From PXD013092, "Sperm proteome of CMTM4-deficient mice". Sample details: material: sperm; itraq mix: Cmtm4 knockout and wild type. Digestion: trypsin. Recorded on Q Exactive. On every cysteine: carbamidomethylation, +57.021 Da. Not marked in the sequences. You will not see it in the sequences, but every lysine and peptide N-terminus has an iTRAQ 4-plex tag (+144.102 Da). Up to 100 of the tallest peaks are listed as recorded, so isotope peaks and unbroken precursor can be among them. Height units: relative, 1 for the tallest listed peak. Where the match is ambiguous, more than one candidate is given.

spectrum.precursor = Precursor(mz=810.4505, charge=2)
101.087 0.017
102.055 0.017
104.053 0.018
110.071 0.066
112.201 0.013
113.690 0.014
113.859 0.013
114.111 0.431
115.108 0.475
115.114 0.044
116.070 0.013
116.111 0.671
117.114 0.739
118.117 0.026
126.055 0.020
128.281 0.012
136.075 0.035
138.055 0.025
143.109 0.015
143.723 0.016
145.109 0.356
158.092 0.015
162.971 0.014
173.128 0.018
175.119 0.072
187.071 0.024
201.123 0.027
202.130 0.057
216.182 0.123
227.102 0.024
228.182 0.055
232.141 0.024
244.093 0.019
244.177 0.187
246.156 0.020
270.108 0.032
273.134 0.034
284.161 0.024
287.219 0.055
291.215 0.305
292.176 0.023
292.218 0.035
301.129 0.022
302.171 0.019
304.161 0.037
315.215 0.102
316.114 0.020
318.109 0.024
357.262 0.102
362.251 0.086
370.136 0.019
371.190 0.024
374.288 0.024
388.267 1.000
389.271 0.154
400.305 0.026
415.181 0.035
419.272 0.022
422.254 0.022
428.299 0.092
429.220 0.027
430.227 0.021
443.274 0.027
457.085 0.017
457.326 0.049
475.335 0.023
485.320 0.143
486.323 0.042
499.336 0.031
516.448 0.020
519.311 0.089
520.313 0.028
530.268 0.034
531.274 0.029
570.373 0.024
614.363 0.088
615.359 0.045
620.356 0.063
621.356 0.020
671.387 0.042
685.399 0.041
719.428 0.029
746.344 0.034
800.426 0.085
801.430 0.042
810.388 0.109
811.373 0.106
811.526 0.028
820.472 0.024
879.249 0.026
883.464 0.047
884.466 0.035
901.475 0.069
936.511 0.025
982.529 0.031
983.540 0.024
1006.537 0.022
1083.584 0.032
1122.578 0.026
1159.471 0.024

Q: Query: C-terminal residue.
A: K (lysine).

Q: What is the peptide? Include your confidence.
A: VLQEGETVTMPK
Estimated confidence: secure
Next best: none found

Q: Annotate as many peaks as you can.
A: 102.055 immonium E; 104.053 immonium M; 114.111 reporter ion; 115.108 reporter ion; 115.114 reporter ion; 116.111 reporter ion; 117.114 reporter ion; 118.117 reporter ion isotope; 145.109 tag ion; 173.128 internal-TV-CO; 187.071 internal-EG; 201.123 internal-TV; 216.182 a1; 244.177 b1; 284.161 internal-TVT-H2O; 291.215 y1; 292.218 y1 isotope; 302.171 internal-TVT; 316.114 internal-EGE; 357.262 b2; 371.190 internal-LQE; 388.267 y2; 389.271 y2 isotope; 429.220 internal-VTMP; 457.326 a3; 485.320 b3; 486.323 b3 isotope; 519.311 y3; 520.313 y3 isotope; 614.363 b4; 620.356 y4; 621.356 y4 isotope; 671.387 b5; 719.428 y5; 800.426 b6; 801.430 b6 isotope; 820.472 y6; 883.464 b7-H2O; 884.466 b7-H2O isotope; 901.475 b7; 982.529 b8-H2O; 983.540 b8-H2O isotope; 1006.537 y8; 1083.584 b9-H2O

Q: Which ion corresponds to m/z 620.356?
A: m/z 620.356 is identified as y4, representing the last 4 residues (TMPK), charge 1+.

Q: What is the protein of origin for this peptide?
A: Glutathione hydrolase 1 proenzyme (Ggt1, Q60928), residues 200 to 211.